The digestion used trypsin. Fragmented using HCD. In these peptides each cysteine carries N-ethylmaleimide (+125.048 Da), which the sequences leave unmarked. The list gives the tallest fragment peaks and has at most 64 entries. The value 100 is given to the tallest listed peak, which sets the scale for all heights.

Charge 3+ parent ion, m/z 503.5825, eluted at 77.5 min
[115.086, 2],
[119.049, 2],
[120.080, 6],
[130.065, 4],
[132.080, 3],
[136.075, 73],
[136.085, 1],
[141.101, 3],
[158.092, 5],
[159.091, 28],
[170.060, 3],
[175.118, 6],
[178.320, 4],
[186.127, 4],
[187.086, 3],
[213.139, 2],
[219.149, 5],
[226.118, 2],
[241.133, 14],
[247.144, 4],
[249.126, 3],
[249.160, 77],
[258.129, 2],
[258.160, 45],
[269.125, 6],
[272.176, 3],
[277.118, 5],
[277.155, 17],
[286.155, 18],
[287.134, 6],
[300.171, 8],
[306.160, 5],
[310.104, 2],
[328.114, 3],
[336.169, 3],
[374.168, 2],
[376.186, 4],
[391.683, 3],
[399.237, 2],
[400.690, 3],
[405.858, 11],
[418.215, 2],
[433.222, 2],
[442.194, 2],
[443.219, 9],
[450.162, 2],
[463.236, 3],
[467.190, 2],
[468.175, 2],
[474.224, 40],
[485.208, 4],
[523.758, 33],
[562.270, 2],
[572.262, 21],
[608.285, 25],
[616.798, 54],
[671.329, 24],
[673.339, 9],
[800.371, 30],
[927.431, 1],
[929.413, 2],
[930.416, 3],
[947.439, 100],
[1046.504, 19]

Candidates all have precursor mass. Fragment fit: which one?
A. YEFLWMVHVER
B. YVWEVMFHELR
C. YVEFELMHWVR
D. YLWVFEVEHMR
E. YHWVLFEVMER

The peptide is YLWVFEVEHMR (D). Matched b and y ions by option: 2 for A, 2 for B, 2 for C, 16 for D and 2 for E.

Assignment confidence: very strong
Fragment annotation: 175.118 y(1), 306.160 y(2), 443.219 y(3), 572.262 y(4), 671.329 y(5), 336.169 y(5)²⁺, 800.371 y(6), 400.690 y(6)²⁺, 947.439 y(7), 474.224 y(7)²⁺, 1046.504 y(8), 523.758 y(8)²⁺, 616.798 y(9)²⁺, 673.339 y(10)²⁺, 277.155 b(2), 463.236 b(3), 158.092 y(1)-NH3, 391.683 y(6)-H2O²⁺, 930.416 y(7)-NH3, 608.285 y(9)-NH3²⁺, 249.160 a(2), 219.149 internal VF-CO, 247.144 internal VF, 249.126 internal FE-CO, 258.160 internal WV-CO, 272.176 internal LW-CO, 277.118 internal FE, 286.155 internal WV, 300.171 internal LW, 376.186 internal VFE, 399.237 internal LWV, 433.222 internal WVF, 562.270 internal WVFE, 120.080 immonium F, 136.075 immonium Y, 159.091 immonium W